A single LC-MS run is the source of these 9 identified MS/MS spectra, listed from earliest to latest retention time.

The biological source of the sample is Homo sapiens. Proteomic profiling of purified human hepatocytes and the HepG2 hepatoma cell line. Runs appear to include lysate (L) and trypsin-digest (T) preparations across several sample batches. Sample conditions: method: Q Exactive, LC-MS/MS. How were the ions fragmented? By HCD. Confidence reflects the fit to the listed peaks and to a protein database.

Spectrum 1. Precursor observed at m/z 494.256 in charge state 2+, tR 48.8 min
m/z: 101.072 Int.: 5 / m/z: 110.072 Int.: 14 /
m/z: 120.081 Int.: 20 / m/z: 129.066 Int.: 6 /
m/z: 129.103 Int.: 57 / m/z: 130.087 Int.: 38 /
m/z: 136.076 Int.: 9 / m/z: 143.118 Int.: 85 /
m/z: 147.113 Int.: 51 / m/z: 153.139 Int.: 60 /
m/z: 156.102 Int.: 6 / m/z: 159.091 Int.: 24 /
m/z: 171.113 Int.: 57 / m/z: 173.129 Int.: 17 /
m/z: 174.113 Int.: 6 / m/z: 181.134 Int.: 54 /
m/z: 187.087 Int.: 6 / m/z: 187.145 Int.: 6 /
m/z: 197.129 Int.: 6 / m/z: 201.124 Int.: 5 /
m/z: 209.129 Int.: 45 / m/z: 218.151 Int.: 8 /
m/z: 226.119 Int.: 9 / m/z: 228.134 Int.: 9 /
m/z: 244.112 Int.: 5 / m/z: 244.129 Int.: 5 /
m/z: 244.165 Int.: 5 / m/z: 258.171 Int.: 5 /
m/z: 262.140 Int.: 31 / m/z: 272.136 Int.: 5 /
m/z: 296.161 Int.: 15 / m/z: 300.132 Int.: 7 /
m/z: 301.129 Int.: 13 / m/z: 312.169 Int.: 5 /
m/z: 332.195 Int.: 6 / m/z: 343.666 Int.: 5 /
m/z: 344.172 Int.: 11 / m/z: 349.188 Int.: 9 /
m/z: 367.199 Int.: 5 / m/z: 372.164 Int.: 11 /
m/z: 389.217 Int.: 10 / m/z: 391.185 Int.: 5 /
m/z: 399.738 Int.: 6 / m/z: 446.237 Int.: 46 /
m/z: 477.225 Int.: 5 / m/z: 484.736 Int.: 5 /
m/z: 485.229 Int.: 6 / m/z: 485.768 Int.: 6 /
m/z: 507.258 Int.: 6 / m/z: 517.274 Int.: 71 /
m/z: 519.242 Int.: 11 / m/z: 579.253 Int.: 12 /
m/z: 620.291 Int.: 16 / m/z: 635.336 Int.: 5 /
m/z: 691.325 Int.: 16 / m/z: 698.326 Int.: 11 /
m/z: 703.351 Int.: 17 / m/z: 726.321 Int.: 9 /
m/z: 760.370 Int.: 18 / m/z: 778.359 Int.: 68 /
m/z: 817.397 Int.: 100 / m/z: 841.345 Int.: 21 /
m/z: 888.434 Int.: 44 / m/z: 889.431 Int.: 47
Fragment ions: 147.11 = y1, 218.15 = y2, 332.20 = y3, 389.22 = y4, 446.24 = y5, 517.27 = y6, 703.35 = y7, 760.37 = y8, 817.40 = y9, 888.43 = y10, 171.11 = b2, 228.13 = b3, 129.10 = y1-18, 130.09 = y1-17, 201.12 = y2-17, 343.67 = y7-17(2+), 143.12 = a2, 101.07 = internal AG-28, 129.07 = internal AG, 300.13 = internal AGGN, 301.13 = internal GGW, 372.16 = internal AGGW, 159.09 = W immonium, 889.43 = y10+i
Rank 1: VAGGWAGGNAK, very high, 99%

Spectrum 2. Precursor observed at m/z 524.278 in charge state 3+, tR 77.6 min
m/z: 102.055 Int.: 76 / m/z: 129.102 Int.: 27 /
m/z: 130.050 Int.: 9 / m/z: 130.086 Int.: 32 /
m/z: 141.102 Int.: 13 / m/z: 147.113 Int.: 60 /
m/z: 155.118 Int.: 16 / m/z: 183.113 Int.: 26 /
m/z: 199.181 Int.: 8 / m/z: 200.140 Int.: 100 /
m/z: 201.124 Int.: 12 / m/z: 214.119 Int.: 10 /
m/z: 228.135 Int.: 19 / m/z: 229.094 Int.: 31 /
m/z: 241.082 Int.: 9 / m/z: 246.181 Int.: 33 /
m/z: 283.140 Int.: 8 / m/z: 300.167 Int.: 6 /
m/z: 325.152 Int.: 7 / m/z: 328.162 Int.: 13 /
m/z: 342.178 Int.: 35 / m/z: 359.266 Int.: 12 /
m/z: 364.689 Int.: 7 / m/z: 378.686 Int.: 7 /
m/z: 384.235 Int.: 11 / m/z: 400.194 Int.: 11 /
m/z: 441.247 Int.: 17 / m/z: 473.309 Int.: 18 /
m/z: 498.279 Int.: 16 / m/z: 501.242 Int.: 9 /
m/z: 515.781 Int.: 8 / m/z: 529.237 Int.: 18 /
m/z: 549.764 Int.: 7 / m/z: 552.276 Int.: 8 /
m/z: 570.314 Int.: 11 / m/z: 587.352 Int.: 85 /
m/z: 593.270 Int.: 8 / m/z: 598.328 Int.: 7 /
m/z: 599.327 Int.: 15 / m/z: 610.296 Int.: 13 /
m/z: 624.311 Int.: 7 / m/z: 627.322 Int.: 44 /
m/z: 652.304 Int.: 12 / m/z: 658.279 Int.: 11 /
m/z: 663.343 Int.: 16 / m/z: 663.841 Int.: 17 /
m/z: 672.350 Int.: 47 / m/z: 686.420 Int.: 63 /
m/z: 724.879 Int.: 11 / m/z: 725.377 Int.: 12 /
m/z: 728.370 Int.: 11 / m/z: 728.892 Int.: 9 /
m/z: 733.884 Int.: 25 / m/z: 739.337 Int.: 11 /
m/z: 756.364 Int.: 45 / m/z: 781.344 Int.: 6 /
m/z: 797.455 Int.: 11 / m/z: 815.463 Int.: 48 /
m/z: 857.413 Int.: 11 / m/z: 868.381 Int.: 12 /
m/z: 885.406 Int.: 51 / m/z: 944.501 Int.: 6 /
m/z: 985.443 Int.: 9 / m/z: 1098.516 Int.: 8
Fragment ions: 147.11 = y1, 246.18 = y2, 359.27 = y3, 473.31 = y4, 587.35 = y5, 686.42 = y6, 815.46 = y7, 944.50 = y8, 672.35 = y11(2+), 728.89 = y12(2+), 228.14 = b2, 384.24 = b3, 498.28 = b4, 627.32 = b5, 756.36 = b6, 378.69 = b6(2+), 885.41 = b7, 1098.52 = b9, 549.76 = b9(2+), 129.10 = y1-18, 130.09 = y1-17, 797.46 = y7-18, 663.34 = y11-18(2+), 663.84 = y11-17(2+), 610.30 = b5-17, 739.34 = b6-17, 868.38 = b7-17, 200.14 = a2, 599.33 = a5, 728.37 = a6, 857.41 = a7, 214.12 = internal VN, 229.09 = internal NN, 328.16 = internal VNN, 342.18 = internal NNL, 400.19 = internal RNE, 441.25 = internal VNNL, 529.24 = internal RNEE, 102.06 = E immonium
Rank 1: NIRNEEEVNNLVK, very high, 99%

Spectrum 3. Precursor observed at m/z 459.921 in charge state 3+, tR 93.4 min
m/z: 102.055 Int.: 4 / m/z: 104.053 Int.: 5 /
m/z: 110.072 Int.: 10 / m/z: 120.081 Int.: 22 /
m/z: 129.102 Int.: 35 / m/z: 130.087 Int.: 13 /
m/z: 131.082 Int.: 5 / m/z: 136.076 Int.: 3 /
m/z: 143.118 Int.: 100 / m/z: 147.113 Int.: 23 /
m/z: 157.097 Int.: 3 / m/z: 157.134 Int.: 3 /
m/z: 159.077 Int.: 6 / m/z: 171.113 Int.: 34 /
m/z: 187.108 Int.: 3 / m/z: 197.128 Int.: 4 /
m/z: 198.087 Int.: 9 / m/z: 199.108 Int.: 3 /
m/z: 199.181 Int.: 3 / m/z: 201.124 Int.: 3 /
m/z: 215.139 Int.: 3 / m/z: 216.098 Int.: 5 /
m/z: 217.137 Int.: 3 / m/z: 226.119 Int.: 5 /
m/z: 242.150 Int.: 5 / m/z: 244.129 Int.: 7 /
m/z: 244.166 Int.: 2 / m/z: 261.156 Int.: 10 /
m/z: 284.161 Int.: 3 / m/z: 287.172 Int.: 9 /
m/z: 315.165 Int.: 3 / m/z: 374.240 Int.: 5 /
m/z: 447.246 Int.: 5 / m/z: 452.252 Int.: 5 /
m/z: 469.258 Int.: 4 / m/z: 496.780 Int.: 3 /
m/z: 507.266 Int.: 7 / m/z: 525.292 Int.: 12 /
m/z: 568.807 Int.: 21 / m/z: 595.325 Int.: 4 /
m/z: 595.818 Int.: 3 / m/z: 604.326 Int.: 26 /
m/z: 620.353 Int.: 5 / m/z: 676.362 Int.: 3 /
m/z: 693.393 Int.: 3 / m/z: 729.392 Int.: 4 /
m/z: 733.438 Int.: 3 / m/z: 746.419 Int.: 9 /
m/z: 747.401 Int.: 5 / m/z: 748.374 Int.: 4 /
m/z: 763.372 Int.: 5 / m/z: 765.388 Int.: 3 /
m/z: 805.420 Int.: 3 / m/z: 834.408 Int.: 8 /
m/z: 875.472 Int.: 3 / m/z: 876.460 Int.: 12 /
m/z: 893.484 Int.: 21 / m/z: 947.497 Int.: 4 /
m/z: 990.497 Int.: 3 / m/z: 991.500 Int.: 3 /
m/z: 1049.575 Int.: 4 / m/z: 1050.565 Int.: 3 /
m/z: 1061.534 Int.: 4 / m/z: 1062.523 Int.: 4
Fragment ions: 147.11 = y1, 261.16 = y2, 131.08 = y2(2+), 374.24 = y3, 746.42 = y6, 893.48 = y7, 447.25 = y7(2+), 496.78 = y8(2+), 1049.58 = y9, 525.29 = y9(2+), 568.81 = y10(2+), 604.33 = y11(2+), 171.11 = b2, 242.15 = b3, 129.10 = y1-18, 130.09 = y1-17, 244.13 = y2-17, 729.39 = y6-17, 875.47 = y7-18, 876.46 = y7-17, 595.33 = y11-18(2+), 595.82 = y11-17(2+), 143.12 = a2, 157.10 = internal GV, 159.08 = internal AS, 198.09 = internal ASG-18, 216.10 = internal ASG, 315.17 = internal ASGV, 120.08 = F immonium
Rank 1: GLASGVFTRDINK, very high, 99%

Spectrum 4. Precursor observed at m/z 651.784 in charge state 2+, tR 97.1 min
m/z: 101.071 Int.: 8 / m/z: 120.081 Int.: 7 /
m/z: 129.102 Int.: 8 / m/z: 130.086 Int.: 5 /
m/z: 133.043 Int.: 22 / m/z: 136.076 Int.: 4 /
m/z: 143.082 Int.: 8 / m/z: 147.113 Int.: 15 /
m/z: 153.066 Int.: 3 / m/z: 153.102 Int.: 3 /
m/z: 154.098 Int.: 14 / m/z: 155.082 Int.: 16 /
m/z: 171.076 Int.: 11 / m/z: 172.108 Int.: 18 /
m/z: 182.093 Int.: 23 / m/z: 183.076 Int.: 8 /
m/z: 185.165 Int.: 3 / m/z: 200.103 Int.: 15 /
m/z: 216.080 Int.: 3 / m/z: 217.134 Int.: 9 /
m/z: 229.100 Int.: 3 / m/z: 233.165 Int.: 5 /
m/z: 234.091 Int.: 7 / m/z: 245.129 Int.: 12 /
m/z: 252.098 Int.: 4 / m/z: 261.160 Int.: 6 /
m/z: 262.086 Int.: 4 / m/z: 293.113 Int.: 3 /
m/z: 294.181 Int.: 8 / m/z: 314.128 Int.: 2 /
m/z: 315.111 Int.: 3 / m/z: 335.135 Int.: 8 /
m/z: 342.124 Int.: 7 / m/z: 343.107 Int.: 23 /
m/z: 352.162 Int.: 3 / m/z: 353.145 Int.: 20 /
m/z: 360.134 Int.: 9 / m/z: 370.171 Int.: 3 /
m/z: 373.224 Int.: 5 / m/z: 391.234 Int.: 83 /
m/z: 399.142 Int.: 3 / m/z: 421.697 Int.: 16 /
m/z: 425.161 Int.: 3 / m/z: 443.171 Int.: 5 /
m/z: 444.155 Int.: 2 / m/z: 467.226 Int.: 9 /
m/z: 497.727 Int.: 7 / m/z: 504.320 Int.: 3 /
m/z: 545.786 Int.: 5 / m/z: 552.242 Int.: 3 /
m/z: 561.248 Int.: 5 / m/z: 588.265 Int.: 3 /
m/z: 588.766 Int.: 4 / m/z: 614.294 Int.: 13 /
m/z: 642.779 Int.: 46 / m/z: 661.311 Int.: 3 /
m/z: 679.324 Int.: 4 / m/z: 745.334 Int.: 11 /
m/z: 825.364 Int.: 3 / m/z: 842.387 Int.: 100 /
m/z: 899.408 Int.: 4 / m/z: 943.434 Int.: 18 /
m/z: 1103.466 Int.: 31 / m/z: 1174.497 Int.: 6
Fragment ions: 467.23 = y3, 614.29 = y4, 745.33 = y5, 842.39 = y6, 421.70 = y6(2+), 943.43 = y7, 1103.47 = y8, 552.24 = y8(2+), 1174.50 = y9, 200.10 = b2, 360.13 = b3, 561.25 = b9(2+), 293.11 = y2-18, 825.36 = y6-17, 182.09 = b2-18, 183.08 = b2-17, 342.12 = b3-18, 343.11 = b3-17, 443.17 = b4-18, 444.16 = b4-17, 101.07 = a1, 172.11 = a2, 642.78 = precursor-18(2+), 229.10 = internal PM, 234.09 = internal C[Carbamidomethyl]T-28, 262.09 = internal C[Carbamidomethyl]T, 661.31 = internal PMFRE, 120.08 = F immonium, 133.04 = C(cam) immonium, 136.08 = Y immonium
Rank 1: QAC[Carbamidomethyl]TPMFREY, very high, 99%

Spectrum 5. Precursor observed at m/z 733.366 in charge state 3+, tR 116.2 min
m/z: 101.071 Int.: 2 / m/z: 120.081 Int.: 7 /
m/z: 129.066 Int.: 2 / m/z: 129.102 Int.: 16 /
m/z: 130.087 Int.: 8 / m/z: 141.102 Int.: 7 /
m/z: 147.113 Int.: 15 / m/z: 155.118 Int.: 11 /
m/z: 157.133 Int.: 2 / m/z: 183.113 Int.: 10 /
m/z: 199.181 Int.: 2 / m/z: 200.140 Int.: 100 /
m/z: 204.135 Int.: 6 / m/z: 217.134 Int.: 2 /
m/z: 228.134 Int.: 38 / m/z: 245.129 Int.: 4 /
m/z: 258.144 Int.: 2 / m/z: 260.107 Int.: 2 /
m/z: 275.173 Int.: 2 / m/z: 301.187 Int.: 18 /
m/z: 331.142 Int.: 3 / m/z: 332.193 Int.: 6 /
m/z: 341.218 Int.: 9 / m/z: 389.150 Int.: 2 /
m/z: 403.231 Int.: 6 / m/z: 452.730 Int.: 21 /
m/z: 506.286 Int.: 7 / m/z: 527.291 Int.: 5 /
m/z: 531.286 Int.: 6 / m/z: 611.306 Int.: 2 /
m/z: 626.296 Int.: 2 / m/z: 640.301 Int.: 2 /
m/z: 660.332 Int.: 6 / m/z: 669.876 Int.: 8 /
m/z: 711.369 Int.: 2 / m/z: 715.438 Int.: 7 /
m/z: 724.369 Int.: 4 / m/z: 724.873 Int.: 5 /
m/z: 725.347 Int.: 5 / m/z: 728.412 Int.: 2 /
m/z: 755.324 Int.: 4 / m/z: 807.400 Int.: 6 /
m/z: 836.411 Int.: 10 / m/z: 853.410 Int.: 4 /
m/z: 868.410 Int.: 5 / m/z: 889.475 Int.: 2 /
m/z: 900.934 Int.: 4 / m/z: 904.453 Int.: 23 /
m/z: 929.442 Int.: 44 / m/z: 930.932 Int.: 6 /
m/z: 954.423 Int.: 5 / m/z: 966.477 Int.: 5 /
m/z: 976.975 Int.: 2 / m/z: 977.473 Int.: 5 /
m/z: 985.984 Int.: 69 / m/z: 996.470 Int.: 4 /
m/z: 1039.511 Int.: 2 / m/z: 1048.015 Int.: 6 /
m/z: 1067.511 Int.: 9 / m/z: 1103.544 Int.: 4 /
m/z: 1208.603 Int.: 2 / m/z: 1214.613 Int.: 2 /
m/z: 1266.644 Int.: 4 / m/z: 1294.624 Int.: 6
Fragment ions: 147.11 = y1, 275.17 = y2, 332.19 = y3, 403.23 = y4, 531.29 = y5, 660.33 = y6, 807.40 = y7, 904.45 = y8, 452.73 = y8(2+), 1103.54 = y11, 836.41 = y16(2+), 900.93 = y17(2+), 929.44 = y18(2+), 985.98 = y19(2+), 228.13 = b2, 341.22 = b3, 129.10 = y1-18, 130.09 = y1-17, 258.14 = y2-17, 976.98 = y19-18(2+), 977.47 = y19-17(2+), 200.14 = a2, 129.07 = internal AG, 217.13 = internal PF-28, 245.13 = internal PF, 101.07 = Q immonium, 120.08 = F immonium
Rank 1: NILGEARPEDAGAPFEQAGQK, very high, 99%

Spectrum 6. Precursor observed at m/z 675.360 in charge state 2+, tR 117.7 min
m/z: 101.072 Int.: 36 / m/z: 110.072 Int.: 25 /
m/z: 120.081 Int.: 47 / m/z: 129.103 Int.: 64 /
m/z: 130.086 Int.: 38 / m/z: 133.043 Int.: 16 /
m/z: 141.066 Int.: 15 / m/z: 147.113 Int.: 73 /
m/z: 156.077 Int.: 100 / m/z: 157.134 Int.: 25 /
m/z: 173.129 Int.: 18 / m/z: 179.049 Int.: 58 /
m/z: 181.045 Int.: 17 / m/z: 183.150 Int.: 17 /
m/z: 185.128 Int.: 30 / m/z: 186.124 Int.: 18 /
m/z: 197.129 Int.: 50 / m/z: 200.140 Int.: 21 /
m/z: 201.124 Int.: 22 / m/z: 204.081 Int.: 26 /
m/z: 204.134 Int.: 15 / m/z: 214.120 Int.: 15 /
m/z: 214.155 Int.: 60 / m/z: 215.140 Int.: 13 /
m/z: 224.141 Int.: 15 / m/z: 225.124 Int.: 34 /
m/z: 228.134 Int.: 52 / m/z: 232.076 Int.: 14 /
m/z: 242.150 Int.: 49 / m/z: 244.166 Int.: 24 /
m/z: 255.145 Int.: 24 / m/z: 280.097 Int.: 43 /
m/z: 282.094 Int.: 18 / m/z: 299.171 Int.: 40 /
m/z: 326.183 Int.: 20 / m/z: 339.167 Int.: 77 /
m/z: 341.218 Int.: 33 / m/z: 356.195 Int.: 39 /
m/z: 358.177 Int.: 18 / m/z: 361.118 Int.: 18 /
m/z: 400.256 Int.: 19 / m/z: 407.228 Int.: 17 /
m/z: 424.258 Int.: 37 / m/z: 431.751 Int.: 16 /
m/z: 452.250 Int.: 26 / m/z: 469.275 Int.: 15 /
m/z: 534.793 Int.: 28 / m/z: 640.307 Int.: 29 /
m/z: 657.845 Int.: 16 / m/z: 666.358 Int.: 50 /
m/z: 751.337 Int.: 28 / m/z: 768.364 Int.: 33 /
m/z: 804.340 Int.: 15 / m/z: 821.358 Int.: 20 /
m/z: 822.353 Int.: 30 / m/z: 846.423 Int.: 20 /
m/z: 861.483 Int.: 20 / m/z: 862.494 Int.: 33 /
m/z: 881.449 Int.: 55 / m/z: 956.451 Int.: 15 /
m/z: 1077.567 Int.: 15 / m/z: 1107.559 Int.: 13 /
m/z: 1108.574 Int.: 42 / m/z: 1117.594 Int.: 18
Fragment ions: 156.08 = y1, 255.15 = y2, 326.18 = y3, 640.31 = y6, 768.36 = y7, 881.45 = y8, 1108.57 = y10, 242.15 = b2, 356.20 = b3, 469.28 = b4, 751.34 = y7-17, 224.14 = b2-18, 225.12 = b2-17, 339.17 = b3-17, 452.25 = b4-17, 1077.57 = b10-18, 101.07 = a1, 214.16 = a2, 666.36 = precursor-18(2+), 341.22 = internal LNI, 110.07 = H immonium
Rank 1: QLNIIQNAEAVH, very high, 99%

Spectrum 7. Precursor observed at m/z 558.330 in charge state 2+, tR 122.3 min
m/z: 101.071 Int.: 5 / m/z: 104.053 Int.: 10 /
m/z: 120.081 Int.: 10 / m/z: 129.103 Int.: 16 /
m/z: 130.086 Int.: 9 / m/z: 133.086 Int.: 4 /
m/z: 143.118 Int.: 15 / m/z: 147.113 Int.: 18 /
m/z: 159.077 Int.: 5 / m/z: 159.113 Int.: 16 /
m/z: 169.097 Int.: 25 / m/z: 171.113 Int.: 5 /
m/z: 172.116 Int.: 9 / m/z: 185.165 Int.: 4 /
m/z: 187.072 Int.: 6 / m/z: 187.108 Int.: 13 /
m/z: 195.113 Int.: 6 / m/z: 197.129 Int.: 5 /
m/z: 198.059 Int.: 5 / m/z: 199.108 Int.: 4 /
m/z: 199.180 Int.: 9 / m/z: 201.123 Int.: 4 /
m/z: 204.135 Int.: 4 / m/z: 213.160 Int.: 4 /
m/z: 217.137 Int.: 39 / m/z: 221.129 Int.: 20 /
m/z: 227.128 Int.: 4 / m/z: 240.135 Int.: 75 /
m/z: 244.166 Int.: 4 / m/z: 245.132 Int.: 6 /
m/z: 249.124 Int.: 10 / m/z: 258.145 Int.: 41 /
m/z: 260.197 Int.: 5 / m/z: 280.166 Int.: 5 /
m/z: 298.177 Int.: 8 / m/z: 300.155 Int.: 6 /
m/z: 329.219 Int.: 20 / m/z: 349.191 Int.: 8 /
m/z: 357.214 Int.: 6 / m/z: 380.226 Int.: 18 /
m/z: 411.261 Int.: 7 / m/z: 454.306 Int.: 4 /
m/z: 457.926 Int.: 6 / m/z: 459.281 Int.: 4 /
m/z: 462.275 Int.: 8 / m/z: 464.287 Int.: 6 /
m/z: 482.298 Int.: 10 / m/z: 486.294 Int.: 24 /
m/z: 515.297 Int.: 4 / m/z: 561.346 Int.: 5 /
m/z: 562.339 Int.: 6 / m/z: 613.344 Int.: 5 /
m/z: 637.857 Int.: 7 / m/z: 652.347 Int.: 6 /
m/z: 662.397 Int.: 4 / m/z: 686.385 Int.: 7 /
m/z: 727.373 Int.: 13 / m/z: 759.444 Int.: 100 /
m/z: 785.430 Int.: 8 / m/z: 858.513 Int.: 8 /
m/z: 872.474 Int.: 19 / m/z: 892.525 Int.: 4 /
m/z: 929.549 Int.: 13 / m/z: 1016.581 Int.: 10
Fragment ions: 147.11 = y1, 349.19 = y3, 462.28 = y4, 561.35 = y5, 662.40 = y6, 759.44 = y7, 380.23 = y7(2+), 858.51 = y8, 929.55 = y9, 1016.58 = y10, 187.11 = b2, 258.15 = b3, 357.21 = b4, 129.10 = y1-18, 130.09 = y1-17, 169.10 = b2-18, 240.14 = b3-18, 159.11 = a2, 329.22 = a4, 143.12 = internal AV-28, 159.08 = internal SA, 171.11 = internal AV, 185.17 = internal VL-28, 197.13 = internal VP, 199.11 = internal PT, 201.12 = internal TV, 213.16 = internal VL, 280.17 = internal VPT-18, 298.18 = internal VPT, 411.26 = internal PTVL, 482.30 = internal PTVLA, 104.05 = M immonium
Rank 1: VSAVPTVLAMK, very high, 99%

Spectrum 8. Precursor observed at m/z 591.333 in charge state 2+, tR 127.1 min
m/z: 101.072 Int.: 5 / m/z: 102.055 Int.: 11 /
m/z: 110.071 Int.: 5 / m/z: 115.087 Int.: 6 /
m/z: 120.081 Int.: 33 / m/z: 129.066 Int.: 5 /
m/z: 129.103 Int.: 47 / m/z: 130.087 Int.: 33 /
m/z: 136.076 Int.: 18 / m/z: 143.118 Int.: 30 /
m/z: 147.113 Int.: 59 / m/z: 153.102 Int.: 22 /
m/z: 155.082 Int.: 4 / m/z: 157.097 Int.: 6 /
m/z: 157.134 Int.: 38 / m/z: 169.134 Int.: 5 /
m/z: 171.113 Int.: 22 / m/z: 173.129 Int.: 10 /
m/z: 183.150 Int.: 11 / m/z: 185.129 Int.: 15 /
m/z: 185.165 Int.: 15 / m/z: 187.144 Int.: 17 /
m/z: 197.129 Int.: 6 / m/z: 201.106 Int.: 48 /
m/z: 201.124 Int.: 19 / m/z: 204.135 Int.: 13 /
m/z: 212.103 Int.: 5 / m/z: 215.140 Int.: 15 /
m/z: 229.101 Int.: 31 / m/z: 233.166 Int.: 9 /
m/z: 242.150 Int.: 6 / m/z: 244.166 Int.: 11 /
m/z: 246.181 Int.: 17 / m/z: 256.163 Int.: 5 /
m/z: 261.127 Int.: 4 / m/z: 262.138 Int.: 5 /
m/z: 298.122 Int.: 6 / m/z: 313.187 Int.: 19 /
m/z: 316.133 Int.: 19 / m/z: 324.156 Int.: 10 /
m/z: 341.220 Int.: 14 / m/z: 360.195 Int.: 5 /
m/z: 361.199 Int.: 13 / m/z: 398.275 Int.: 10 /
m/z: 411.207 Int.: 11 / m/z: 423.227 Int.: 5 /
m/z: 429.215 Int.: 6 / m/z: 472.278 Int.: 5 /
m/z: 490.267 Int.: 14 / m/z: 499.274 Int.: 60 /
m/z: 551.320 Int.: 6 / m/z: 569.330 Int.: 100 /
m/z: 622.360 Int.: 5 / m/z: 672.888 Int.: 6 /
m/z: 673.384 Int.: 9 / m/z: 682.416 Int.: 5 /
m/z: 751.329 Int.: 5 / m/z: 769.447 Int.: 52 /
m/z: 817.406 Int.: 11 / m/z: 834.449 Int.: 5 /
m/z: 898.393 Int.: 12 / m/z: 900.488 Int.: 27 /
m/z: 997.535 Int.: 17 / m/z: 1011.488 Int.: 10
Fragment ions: 147.11 = y1, 246.18 = y2, 472.28 = y4, 569.33 = y5, 682.42 = y6, 769.45 = y7, 900.49 = y8, 997.54 = y9, 499.27 = y9(2+), 185.13 = b2, 129.10 = y1-18, 130.09 = y1-17, 551.32 = y5-18, 490.27 = y9-18(2+), 157.13 = a2, 173.13 = internal SI-28, 201.11 = internal PM-28, 201.12 = internal SI, 229.10 = internal PM, 298.12 = internal PMS-18, 316.13 = internal PMS, 324.16 = internal PPE, 423.23 = internal PPEV, 429.22 = internal IPMS, 102.06 = E immonium
Rank 1: AIPMSIPPEVK, very high, 99%

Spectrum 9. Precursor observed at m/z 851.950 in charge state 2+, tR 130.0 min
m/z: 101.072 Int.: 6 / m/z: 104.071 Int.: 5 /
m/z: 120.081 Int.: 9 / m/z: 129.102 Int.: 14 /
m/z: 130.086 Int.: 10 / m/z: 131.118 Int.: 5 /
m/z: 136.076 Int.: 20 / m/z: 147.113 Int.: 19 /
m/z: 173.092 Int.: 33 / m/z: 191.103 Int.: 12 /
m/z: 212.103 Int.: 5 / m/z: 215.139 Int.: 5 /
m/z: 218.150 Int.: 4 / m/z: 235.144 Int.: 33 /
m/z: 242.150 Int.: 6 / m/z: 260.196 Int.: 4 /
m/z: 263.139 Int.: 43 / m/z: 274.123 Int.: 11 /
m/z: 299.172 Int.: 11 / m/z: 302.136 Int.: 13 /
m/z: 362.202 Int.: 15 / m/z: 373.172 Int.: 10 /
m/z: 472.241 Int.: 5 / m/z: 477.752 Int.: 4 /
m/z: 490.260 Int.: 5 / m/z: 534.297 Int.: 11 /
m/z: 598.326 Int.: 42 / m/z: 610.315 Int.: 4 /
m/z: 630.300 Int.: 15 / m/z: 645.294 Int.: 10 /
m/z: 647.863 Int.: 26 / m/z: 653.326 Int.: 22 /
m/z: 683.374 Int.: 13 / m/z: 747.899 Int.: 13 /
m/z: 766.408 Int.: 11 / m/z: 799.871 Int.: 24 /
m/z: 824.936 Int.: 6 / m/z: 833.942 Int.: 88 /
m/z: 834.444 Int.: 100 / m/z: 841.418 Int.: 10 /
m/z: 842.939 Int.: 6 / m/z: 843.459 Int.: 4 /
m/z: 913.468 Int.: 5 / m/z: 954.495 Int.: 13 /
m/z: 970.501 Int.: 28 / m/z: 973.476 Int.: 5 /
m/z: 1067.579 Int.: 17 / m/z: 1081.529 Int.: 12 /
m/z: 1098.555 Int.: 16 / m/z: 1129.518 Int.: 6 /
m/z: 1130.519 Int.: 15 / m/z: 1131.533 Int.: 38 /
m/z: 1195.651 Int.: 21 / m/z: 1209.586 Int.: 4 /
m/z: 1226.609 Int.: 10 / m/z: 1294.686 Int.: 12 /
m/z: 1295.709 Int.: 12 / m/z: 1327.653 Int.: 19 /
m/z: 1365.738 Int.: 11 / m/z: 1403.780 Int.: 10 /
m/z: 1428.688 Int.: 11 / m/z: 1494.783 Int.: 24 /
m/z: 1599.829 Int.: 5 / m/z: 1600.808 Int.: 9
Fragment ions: 147.11 = y1, 218.15 = y2, 362.20 = y4, 490.26 = y5, 653.33 = y6, 766.41 = y7, 913.47 = y8, 970.50 = y9, 1098.56 = y10, 1226.61 = y11, 1327.65 = y12, 263.14 = b2, 129.10 = y1-18, 130.09 = y1-17, 1081.53 = y10-17, 1209.59 = y11-17, 235.14 = a2, 842.94 = precursor-18(2+), 101.07 = Q immonium, 120.08 = F immonium, 136.08 = Y immonium
Rank 1: YVLTQQGFIYQGSAK, high, 90%